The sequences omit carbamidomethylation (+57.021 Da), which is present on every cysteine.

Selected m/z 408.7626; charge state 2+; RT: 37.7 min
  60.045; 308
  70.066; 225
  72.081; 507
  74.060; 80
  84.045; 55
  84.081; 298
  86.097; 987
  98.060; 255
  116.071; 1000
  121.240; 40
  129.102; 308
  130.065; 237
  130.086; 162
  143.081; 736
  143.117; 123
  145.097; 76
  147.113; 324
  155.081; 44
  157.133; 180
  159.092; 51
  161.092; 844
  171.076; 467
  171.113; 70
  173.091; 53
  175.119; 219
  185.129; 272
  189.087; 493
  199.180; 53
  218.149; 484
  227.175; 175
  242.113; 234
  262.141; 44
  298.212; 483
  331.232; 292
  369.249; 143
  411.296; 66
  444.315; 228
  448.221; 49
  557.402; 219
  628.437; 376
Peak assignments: 86.10 immonium L/I, 161.09 a2, 189.09 b2, 218.15 y2, 298.21 int. ALL, 171.08 b2-H2O, 628.44 y6, 147.11 y1, 129.10 y1-H2O, 60.05 a1, 84.08 immonium K-NH3, 331.23 y3, 185.13 int. AL, 242.11 b3-H2O, 444.32 y4, 557.40 y5, 157.13 int. AL-CO, 227.18 int. LL, 130.09 y1-NH3, 74.06 immonium T, 145.10 int. TA-CO, 411.30 int. ALLL, 173.09 int. TA, 199.18 int. LL-CO, 155.08 int. TA-H2O
Call: STALLLAK, 0.99
PTMs: none | Chemical formula: C37H69N9O11 | Theoretical neutral mass: 815.5117 Da | Precursor mass error: -1.2 ppm | Cleavages seen: 6 of 7 | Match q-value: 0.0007 | Measured neutral mass: 815.511 Da

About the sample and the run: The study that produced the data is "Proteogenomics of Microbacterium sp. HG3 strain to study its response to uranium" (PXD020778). Source organism: Microbacterium sp. Conditions of this sample: strain: HG3. The proteins underwent trypsin digestion. Instrument of acquisition: Q Exactive HF.